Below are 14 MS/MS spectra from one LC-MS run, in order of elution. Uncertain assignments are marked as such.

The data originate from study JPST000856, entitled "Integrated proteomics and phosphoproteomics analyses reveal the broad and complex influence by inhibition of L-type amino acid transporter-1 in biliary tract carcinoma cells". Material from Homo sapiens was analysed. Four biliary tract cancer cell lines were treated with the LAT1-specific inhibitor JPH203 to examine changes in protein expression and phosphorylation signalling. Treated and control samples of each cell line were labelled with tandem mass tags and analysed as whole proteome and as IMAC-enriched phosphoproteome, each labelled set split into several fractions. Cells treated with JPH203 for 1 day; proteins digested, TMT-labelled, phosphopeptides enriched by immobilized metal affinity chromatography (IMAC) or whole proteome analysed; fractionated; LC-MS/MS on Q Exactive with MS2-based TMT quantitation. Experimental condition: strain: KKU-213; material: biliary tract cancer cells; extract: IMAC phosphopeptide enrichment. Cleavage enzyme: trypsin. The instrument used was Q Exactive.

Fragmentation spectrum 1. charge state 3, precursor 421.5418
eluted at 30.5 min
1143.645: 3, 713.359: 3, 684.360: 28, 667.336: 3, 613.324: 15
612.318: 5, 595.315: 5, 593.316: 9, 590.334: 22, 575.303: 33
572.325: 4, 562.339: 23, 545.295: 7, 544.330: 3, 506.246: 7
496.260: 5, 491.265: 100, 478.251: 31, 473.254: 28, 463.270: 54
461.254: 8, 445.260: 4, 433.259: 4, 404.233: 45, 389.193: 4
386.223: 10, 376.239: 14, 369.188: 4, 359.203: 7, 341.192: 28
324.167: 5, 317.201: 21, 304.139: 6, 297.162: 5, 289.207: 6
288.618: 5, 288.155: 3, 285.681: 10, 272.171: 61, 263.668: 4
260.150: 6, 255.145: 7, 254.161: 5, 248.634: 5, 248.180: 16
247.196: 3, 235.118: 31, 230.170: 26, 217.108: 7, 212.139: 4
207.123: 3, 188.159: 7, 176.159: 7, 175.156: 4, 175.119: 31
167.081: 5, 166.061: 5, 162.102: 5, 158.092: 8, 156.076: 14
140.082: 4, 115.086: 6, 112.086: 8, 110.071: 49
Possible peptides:
#1 (+229.16)-SSSVPHS(+79.97)PR	secure
Formula: C47[13C]4H85N15[15N]O19P
Share of listed intensity explained: 72%
Identified fragments: 110.071: imm(H); 112.086: imm(R-NH3); 158.092: y1-NH3; 175.119: y1; 207.123: int PH-CO; 230.170: tag ion; 235.118: int PH; 254.161: y2-H2O; 255.145: y2-NH3; 272.171: y2; 288.155: y5-H3PO4++; 288.618: y4++; 289.207: a1; 317.201: b1; 341.192: y3-H3PO4; 376.239: a2; 386.223: b2-H2O; 404.233: b2; 463.270: a3; 473.254: b3-H2O; 478.251: y4-H3PO4; 491.265: b3; 562.339: a4; 572.325: b4-H2O; 575.303: y5-H3PO4; 590.334: b4

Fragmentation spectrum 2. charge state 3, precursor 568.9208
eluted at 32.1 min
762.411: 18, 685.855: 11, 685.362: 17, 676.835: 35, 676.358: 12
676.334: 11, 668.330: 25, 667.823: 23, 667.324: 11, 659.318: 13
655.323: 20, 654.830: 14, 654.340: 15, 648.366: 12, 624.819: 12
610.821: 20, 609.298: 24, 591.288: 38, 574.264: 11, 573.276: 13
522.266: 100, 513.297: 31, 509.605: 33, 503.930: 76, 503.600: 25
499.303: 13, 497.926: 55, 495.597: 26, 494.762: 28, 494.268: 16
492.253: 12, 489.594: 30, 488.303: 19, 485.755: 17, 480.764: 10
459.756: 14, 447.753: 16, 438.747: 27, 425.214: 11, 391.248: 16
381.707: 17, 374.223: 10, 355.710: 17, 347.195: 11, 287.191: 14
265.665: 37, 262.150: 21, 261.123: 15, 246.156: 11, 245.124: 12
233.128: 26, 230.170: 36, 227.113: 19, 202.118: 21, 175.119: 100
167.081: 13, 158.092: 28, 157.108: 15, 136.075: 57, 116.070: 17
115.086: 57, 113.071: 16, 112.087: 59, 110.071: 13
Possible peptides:
#1 (+229.16)-GSRYS(+79.97)RS(+79.97)PYSR	secure
Formula: C63[13C]4H108N21[15N]O26P2
Share of listed intensity explained: 41%
Identified fragments: 112.087: imm(R-NH3); 136.075: imm(Y); 157.108: y1-H2O; 158.092: y1-NH3; 175.119: y1; 230.170: tag ion; 245.124: y2-NH3; 262.150: y2; 265.665: b3++; 287.191: b1; 347.195: b4++; 374.223: b2; 381.707: b5-H3PO4++; 425.214: y3; 459.756: b6-H3PO4++; 513.297: b3-NH3; 522.266: y4; 591.288: y5-H3PO4; 676.358: b4-NH3; 762.411: b5-H3PO4

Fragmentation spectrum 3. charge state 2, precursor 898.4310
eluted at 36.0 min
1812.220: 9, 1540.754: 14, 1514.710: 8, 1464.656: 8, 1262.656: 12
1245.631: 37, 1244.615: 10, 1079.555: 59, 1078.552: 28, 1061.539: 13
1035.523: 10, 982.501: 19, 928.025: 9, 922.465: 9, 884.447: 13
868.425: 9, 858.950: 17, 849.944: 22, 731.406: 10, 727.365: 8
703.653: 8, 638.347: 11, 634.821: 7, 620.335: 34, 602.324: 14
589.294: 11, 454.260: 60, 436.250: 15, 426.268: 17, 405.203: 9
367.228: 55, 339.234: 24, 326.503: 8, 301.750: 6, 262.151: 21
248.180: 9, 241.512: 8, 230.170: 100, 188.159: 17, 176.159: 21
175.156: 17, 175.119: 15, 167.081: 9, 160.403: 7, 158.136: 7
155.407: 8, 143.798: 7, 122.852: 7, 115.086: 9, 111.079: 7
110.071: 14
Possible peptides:
#1 (+229.16)-HSPS(+79.97)PPPPTPTESR	probable
#2 (+229.16)-HS(+79.97)PSPPPPTPTESR	outside chance
The fragments leave the site open.
Formula: C72[13C]4H120N20[15N]O27P
Share of listed intensity explained: 47%
Identified fragments, assuming the first: 110.071: imm(H); 175.119: y1; 230.170: tag ion; 262.151: y2; 339.234: a1; 367.228: b1; 426.268: a2; 436.250: b2-H2O; 454.260: b2; 589.294: y5; 620.335: b4-H3PO4; 884.447: y8; 1078.552: y10; 1244.615: y12-H3PO4

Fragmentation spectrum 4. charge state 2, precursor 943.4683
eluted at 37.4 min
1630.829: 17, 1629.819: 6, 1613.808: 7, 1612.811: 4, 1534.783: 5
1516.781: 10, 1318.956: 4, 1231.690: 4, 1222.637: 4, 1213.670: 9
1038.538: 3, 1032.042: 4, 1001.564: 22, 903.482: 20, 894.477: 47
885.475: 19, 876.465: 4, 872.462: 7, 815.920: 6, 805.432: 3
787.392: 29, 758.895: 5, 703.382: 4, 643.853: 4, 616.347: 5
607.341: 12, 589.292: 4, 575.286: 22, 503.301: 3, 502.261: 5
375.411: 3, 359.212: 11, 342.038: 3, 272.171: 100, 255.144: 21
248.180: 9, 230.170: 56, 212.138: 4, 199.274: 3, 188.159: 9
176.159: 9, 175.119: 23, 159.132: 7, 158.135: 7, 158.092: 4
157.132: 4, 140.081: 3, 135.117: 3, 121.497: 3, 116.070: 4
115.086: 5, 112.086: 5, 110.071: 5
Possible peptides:
#1 (+229.16)-ETDK(+229.16)S(+79.97)PTSTEPR	secure
Formula: C70[13C]8H131N18[15N]2O31P
Share of listed intensity explained: 65%
Identified fragments: 112.086: imm(R-NH3); 158.092: y1-NH3; 175.119: y1; 230.170: tag ion; 255.144: y2-NH3; 272.171: y2; 359.212: b1; 502.261: y4; 575.286: b3; 589.292: y5; 607.341: y9-H3PO4++; 643.853: b8-H3PO4++; 758.895: b10-H3PO4++; 787.392: y7; 894.477: parent-H3PO4++; 1001.564: b5-H3PO4; 1213.670: y9-H3PO4; 1516.781: b10-H3PO4

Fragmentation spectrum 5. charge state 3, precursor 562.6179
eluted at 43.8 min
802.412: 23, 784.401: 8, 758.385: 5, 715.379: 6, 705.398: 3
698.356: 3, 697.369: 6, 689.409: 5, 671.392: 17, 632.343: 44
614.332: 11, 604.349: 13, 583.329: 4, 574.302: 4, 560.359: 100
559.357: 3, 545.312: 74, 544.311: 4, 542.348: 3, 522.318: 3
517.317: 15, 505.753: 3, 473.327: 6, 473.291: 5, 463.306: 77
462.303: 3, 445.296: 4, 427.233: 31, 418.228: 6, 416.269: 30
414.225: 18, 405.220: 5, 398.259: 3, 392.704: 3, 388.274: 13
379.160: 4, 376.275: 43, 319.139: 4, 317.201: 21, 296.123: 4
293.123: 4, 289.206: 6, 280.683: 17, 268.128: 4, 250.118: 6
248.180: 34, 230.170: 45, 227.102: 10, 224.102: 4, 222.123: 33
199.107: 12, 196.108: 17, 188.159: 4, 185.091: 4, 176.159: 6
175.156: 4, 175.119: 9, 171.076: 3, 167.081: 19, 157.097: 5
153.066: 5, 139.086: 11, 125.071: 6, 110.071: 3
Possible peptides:
#1 (+229.16)-SVESTS(+79.97)PEPSK(+229.16)	probable
#2 (+229.16)-SVEST(+79.97)SPEPSK(+229.16)	outside chance
The fragments leave the site open.
Formula: C63[13C]8H119N14[15N]2O28P
Share of listed intensity explained: 68%
Identified fragments, assuming the first: 157.097: int PS-CO; 167.081: int PS-H2O; 185.091: int PS; 199.107: int PE-CO; 227.102: int PE; 230.170: tag ion; 280.683: y3++; 289.206: a1; 317.201: b1; 376.275: y1; 388.274: a2; 398.259: b2-H2O; 416.269: b2; 445.296: y2-H2O; 463.306: y2; 517.317: a3; 542.348: y3-H2O; 545.312: b3; 560.359: y3; 604.349: a4; 614.332: b4-H2O; 632.343: b4; 671.392: y4-H2O; 715.379: b5-H2O; 802.412: b6-H3PO4

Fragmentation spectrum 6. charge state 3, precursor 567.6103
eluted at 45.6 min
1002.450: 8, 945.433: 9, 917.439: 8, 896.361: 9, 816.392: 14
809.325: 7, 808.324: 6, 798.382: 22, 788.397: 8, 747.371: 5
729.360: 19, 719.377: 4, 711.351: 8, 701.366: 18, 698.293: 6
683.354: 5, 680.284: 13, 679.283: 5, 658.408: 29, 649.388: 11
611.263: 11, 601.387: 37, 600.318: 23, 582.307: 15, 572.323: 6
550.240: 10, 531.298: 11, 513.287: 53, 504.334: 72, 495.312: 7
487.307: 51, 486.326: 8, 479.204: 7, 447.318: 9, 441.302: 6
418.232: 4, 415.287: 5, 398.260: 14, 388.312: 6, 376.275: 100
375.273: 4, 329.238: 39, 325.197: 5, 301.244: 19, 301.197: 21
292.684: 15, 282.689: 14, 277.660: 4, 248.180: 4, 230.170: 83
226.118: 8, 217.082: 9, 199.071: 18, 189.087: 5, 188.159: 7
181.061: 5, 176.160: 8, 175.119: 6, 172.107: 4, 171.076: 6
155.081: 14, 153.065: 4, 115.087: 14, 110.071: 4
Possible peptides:
#1 (+229.16)-VS(+79.97)DSESEGPQK(+229.16)	secure
Formula: C62[13C]8H116N15[15N]2O29P
Share of listed intensity explained: 72%
Identified fragments: 155.081: int GP; 189.087: int SE-CO; 199.071: int SE-H2O; 217.082: int SE; 226.118: int PQ; 230.170: tag ion; 292.684: y3-NH3++; 301.197: y3++; 301.244: a1; 329.238: b1; 376.275: y1; 398.260: b2-H3PO4; 486.326: y2-H2O; 487.307: y2-NH3; 504.334: y2; 513.287: b3-H3PO4; 600.318: b4-H3PO4; 601.387: y3; 611.263: b3; 658.408: y4; 680.284: b4-H2O; 698.293: b4; 729.360: b5-H3PO4; 809.325: b5-H2O; 816.392: b6-H3PO4; 896.361: b6-H2O; 945.433: b7-H3PO4; 1002.450: b8-H3PO4

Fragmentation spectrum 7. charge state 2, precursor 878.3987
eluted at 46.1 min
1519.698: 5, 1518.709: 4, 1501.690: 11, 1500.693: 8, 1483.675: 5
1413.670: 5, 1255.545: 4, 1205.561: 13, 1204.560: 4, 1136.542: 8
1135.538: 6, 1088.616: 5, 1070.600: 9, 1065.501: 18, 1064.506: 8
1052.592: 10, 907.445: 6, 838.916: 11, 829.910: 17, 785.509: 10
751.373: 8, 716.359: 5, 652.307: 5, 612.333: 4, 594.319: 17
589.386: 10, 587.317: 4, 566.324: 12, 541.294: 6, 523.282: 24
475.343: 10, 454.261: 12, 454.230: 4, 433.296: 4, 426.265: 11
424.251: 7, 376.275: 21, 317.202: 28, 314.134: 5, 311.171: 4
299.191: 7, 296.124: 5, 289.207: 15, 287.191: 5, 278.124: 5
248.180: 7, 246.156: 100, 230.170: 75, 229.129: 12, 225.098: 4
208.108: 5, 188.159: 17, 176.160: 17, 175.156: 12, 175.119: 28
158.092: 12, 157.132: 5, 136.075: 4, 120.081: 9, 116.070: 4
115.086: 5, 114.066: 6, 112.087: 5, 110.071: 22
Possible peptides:
#1 (+229.16)-SHS(+79.97)APSEVGFSDAR	probable
#2 (+229.16)-SHSAPS(+79.97)EVGFSDAR	outside chance
The fragments leave the site open.
Formula: C68[13C]4H112N20[15N]O28P
Share of listed intensity explained: 56%
Identified fragments, assuming the first: 110.071: imm(H); 112.087: imm(R-NH3); 120.081: imm(F); 158.092: y1-NH3; 175.119: y1; 229.129: y2-NH3; 230.170: tag ion; 246.156: y2; 289.207: a1; 296.124: int PSE-H2O; 314.134: int PSE; 317.202: b1; 426.265: a2; 454.230: b7-H3PO4++; 454.261: b2; 523.282: b3-H3PO4; 594.319: b4-H3PO4; 652.307: y6; 751.373: y7; 907.445: b7-H3PO4; 1064.506: y10; 1135.538: y11; 1204.560: y12-H3PO4

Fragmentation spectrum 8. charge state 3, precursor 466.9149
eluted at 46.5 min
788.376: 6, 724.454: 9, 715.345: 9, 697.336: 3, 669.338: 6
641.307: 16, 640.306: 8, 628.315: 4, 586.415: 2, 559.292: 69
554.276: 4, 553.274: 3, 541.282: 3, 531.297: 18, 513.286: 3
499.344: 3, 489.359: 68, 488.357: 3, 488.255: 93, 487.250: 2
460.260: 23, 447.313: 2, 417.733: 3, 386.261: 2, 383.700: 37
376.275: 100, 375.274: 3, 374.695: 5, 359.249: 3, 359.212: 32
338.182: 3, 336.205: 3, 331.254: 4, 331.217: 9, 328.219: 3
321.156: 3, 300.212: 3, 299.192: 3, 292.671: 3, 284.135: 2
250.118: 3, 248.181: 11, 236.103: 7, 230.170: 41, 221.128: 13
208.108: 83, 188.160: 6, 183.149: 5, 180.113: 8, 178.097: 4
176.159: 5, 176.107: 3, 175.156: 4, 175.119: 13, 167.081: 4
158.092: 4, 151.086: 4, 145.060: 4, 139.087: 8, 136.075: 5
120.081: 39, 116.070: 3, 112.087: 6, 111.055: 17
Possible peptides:
#1 (+229.16)-EEASS(+79.97)PLK(+229.16)	probable
Formula: C52[13C]8H102N11[15N]2O22P
Share of listed intensity explained: 54%
Identified fragments: 230.170: tag ion; 328.219: y4-H3PO4++; 331.217: a1; 359.212: b1; 359.249: y1-NH3; 376.275: y1; 460.260: a2; 488.255: b2; 489.359: y2; 531.297: a3; 541.282: b3-H2O; 559.292: b3; 586.415: y3; 628.315: b4-H2O; 715.345: b5-H3PO4

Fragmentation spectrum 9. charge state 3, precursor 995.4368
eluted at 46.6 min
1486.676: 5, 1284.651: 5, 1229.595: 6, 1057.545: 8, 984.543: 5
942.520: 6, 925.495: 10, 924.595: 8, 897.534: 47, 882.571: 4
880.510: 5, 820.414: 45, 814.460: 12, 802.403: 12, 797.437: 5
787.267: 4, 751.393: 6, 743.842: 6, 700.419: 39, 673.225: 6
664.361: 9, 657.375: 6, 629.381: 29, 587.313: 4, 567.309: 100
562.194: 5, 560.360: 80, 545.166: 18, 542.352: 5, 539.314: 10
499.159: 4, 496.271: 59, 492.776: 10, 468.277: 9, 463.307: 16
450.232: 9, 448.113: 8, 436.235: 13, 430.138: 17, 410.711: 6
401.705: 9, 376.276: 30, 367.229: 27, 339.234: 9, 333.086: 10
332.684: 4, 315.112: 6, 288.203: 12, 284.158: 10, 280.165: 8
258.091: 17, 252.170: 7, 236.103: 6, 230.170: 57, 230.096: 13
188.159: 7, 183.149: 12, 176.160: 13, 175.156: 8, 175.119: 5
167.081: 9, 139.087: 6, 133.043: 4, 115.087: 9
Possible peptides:
#1 (+229.16)-HEAPSS(+79.97)PISGQPC(+57.02)GDDQNAS(+79.97)PSK(+229.16)	probable
Formula: C111[13C]8H190N32[15N]2O49P2S
Share of listed intensity explained: 72%
Identified fragments: 133.043: imm(C(cam)); 230.096: int PC(+57.02)-CO; 230.170: tag ion; 258.091: int PC(+57.02); 284.158: b3++; 315.112: int PC(+57.02)G; 332.684: b4++; 333.086: int C(+57.02)GD; 339.234: a1; 367.229: b1; 376.276: y1; 410.711: b6-H3PO4++; 430.138: int PC(+57.02)GD; 448.113: int C(+57.02)GDD; 463.307: y2; 468.277: a2; 496.271: b2; 539.314: a3; 542.352: y3-H2O; 545.166: int PC(+57.02)GDD; 560.360: y3; 567.309: b3; 629.381: y4-H3PO4; 664.361: b4; 673.225: int PC(+57.02)GDDQ; 700.419: y5-H3PO4; 743.842: y12-H3PO4++; 751.393: b5; 814.460: y6-H3PO4; 820.414: b6-H3PO4; 942.520: y7-H3PO4; 1057.545: y8-H3PO4; 1229.595: y10-H3PO4; 1486.676: y12-H3PO4

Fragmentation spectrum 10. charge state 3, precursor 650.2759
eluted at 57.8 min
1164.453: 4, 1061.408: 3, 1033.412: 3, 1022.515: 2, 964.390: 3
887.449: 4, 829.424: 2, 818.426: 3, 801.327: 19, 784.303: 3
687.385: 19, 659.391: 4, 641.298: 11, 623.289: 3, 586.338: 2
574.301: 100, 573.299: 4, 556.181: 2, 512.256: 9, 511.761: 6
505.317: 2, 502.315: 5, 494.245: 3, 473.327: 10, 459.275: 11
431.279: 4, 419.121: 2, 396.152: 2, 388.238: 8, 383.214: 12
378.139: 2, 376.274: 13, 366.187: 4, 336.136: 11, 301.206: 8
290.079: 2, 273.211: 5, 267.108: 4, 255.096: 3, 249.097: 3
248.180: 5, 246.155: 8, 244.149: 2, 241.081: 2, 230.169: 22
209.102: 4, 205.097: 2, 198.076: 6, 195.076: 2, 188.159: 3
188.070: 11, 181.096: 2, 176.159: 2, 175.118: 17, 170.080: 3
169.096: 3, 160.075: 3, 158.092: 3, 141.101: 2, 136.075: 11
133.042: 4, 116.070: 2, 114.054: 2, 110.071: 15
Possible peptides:
#1 (+229.16)-ASADLMS(+79.97)YC(+57.02)EEHAR	secure
Formula: C74[13C]4H123N21[15N]O30PS2
Share of listed intensity explained: 75%
Identified fragments: 110.071: imm(H); 133.042: imm(C(cam)); 136.075: imm(Y); 158.092: y1-NH3; 175.118: y1; 209.102: int HA; 230.169: tag ion; 246.155: y2; 249.097: int EH-H2O; 267.108: int EH; 273.211: a1; 290.079: int C(+57.02)E; 301.206: b1; 366.187: y3-NH3; 378.139: int EEH-H2O; 383.214: y3; 388.238: b2; 396.152: int EEH; 419.121: int C(+57.02)EE; 431.279: a3; 459.275: b3; 494.245: y4-H2O; 512.256: y4; 556.181: int C(+57.02)EEH; 574.301: b4; 623.289: y5-H2O; 641.298: y5; 659.391: a5; 687.385: b5; 784.303: y6-NH3; 801.327: y6; 818.426: b6; 887.449: b7-H3PO4; 964.390: y7; 1033.412: y8-H3PO4; 1164.453: y9-H3PO4

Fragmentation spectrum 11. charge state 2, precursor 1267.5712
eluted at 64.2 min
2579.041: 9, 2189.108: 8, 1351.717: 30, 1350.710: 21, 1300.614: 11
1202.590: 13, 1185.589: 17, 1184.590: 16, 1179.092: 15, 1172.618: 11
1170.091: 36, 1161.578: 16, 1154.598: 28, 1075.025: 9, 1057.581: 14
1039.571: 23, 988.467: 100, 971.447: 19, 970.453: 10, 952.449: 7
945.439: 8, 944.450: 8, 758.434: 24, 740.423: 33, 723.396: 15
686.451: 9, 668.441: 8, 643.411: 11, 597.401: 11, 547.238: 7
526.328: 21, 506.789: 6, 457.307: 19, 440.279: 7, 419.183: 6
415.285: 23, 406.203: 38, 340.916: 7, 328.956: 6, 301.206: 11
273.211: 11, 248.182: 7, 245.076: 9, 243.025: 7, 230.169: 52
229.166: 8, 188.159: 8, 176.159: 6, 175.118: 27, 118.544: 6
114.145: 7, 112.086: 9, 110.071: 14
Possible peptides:
#1 (+229.16)-ARS(+79.97)VDALDDLT(+79.97)PPSTAESGSR	probable
Formula: C95[13C]4H167N28[15N]O44P2
Share of listed intensity explained: 51%
Identified fragments: 112.086: imm(R-NH3); 175.118: y1; 230.169: tag ion; 273.211: a1; 301.206: b1; 406.203: y4; 440.279: b2-NH3; 457.307: b2; 526.328: b3-H3PO4; 740.423: b5-H3PO4; 970.453: y10-H2O; 971.447: y10-NH3; 988.467: y10; 1039.571: b8-H3PO4; 1154.598: b9-H3PO4; 1184.590: y12-H3PO4; 1185.589: y12-H3PO4 13C

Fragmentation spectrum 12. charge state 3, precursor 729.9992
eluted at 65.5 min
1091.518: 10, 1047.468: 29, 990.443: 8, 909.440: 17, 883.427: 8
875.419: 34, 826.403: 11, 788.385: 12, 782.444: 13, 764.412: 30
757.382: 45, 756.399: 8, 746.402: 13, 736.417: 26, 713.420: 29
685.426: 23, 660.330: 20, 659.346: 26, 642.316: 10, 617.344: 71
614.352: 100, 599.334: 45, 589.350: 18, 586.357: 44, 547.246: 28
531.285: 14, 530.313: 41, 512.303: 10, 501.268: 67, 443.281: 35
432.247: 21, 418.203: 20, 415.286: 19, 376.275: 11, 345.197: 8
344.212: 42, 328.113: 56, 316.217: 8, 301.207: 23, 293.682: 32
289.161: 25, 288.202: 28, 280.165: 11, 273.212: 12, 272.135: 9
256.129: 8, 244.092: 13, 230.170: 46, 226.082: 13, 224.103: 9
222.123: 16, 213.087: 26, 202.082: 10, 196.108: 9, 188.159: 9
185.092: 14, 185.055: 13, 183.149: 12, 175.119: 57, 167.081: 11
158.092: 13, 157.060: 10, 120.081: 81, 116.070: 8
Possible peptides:
#1 (+229.16)-AMS(+79.97)LVSNEGDSEQNEIR	secure
Formula: C82[13C]4H144N24[15N]O37PS
Share of listed intensity explained: 34%
Identified fragments: 158.092: y1-NH3; 175.119: y1; 230.170: tag ion; 273.212: a1; 288.202: y2; 301.207: b1; 432.247: b2; 501.268: b3-H3PO4; 531.285: y4; 614.352: b4-H3PO4; 642.316: y5-NH3; 659.346: y5; 713.420: b5-H3PO4; 788.385: y6; 875.419: y7; 990.443: y8; 1047.468: y9

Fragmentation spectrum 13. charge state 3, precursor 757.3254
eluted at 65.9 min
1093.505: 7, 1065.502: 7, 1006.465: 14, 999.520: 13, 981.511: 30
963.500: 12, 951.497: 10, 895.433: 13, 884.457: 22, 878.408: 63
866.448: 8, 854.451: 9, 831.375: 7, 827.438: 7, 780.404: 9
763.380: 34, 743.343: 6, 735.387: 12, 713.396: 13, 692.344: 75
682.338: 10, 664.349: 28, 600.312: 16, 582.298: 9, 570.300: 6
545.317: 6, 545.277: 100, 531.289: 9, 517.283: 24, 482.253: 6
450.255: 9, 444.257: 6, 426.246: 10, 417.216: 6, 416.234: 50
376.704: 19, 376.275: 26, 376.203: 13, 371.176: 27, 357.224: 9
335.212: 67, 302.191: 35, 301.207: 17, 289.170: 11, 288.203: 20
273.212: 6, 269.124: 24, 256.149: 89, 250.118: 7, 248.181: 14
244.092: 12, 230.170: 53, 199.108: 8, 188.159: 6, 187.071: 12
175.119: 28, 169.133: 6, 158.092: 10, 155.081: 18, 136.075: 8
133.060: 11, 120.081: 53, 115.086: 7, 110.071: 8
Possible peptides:
#1 (+229.16)-ADEFADQS(+79.97)PGNLSSSS(+79.97)LR	favoured
#2 (+229.16)-ADEFADQSPGNLS(+79.97)SSS(+79.97)LR	outside chance
#3 (+229.16)-ADEFADQS(+79.97)PGNLSSS(+79.97)SLR	outside chance
The fragments leave the site open.
Identified fragments, assuming the first: 120.081: imm(F); 155.081: int PG; 158.092: y1-NH3; 175.119: y1; 187.071: int AD; 230.170: tag ion; 244.092: int DQ; 269.124: int PGN; 273.212: a1; 288.203: y2; 301.207: b1; 357.224: y3-H3PO4; 416.234: b2; 444.257: y4-H3PO4; 517.283: a3; 531.289: y5-H3PO4; 545.277: b3; 664.349: a4; 692.344: b4; 735.387: a5; 763.380: b5; 878.408: b6; 999.520: y10-H3PO4; 1006.465: b7

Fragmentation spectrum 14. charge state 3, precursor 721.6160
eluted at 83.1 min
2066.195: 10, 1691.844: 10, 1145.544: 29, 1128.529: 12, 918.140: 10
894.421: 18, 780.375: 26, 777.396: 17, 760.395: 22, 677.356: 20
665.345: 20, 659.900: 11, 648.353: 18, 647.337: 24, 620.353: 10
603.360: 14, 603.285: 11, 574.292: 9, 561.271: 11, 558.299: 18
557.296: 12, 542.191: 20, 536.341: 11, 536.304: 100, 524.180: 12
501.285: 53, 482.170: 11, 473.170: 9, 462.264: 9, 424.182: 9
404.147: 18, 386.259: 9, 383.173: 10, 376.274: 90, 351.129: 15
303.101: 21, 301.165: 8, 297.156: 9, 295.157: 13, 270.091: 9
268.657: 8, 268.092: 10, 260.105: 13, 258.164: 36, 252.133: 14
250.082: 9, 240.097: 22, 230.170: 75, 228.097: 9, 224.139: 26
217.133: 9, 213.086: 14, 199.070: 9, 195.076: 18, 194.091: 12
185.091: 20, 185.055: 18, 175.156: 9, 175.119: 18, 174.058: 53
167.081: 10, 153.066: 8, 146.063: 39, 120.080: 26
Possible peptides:
#1 (+42.01)-METSSMLS(+79.97)S(+79.97)LNDEC(+57.02)K(+229.16)	outside chance
#2 (+42.01)-METS(+79.97)SMLS(+79.97)SLNDEC(+57.02)K(+229.16)	outside chance
#3 (+42.01)-METS(+79.97)S(+79.97)MLSSLNDEC(+57.02)K(+229.16)	outside chance
#4 (+42.01)-METSS(+79.97)MLS(+79.97)SLNDEC(+57.02)K(+229.16)	outside chance
The fragments leave the site open.
Identified fragments, assuming the first: 146.063: a1; 174.058: b1; 230.170: tag ion; 268.657: y2++; 303.101: b2; 376.274: y1; 404.147: b3; 473.170: b4-H2O; 536.304: y2; 647.337: y3-H2O; 665.345: y3; 780.375: y4; 894.421: y5